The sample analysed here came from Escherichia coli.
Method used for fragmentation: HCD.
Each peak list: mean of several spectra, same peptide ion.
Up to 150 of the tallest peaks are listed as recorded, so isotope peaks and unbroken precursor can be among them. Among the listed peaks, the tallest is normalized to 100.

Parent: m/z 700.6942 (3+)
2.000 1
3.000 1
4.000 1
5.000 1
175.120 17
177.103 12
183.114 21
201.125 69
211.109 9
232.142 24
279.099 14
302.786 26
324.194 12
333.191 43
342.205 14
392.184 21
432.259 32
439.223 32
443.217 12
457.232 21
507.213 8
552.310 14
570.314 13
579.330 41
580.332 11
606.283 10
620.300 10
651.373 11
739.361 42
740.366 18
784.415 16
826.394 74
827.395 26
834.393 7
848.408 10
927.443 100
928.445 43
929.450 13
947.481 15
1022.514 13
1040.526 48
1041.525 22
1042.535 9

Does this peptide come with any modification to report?
Yes, the following: carbamidomethylation on C13.

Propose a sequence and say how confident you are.
1) EVIDLVDYLLTSC(cam)FVTGR	secure

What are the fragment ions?
y1 = 175.120, y2 = 232.142, y3 = 333.191, y4 = 432.259, y5 = 579.330, y6 = 739.361, y7 = 826.394, y8 = 927.443, y9 = 1040.526, b3 = 342.205, b4 = 457.232, b5 = 570.314, b7 = 784.415, b8 = 947.481, y9-H2O = 1022.514, b2-H2O = 211.109, b3-H2O = 324.194, b4-H2O = 439.223, b5-H2O = 552.310, b6-H2O = 651.373, a2 = 201.125, int(DY) = 279.099, int(DYL) = 392.184, int(DLVD) = 443.217, y5 iso1 = 580.332, y6 iso1 = 740.366, y7 iso1 = 827.395, y8 iso1 = 928.445, y8 iso2 = 929.450, y9 iso1 = 1041.525, y9 iso2 = 1042.535

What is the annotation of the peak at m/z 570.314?
That's b5 at m/z 570.314, in other words the first 5 residues (EVIDL), charge 1+.

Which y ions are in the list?
y1, y2, y3, y4, y5, y6, y7, y8 and y9.

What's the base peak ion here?
That's y8 at m/z 927.443, in other words the last 8 residues (TSCFVTGR), charge 1+.